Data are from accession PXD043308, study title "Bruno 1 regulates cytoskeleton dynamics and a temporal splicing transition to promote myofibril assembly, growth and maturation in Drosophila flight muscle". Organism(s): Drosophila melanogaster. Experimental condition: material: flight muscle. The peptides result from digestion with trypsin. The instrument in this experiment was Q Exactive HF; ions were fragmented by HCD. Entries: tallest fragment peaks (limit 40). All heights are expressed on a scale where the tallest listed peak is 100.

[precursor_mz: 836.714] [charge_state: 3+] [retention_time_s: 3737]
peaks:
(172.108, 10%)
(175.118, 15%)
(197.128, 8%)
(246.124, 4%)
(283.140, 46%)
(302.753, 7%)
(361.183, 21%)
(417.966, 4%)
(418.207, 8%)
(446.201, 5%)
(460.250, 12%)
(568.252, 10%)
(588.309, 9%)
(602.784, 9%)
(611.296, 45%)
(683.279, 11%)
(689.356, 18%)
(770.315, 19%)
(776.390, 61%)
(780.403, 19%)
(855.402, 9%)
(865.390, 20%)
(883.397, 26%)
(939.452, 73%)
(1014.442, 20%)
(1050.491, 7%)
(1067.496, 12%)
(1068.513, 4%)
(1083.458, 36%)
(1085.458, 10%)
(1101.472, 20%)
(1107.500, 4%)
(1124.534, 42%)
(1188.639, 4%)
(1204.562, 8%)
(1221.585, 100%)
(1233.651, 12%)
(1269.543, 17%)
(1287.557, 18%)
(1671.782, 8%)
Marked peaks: 175.118 is y1, 283.140 is PGQ internal, 361.183 is y3, 446.201 is PGQY internal, 460.250 is y4, 568.252 is b5, 588.309 is y5, 602.784 is y11-NH3 2+, 611.296 is y11 2+, 683.279 is b6, 689.356 is y6, 770.315 is b7, 776.390 is y7, 855.402 is a8, 865.390 is b8-H2O, 883.397 is b8, 939.452 is y8, 1014.442 is b9, 1050.491 is y9-NH3, 1083.458 is b10-H2O, 1101.472 is b10, 1107.500 is y10-NH3, 1124.534 is y10, 1204.562 is y11-NH3, 1221.585 is y11, 1269.543 is b11-H2O, 1287.557 is b11
Hits:
* MADLHDSIMSWPGQYSTQVGER: 0.99
PTMs: none | Monoisotopic mass: 2507.1209 Da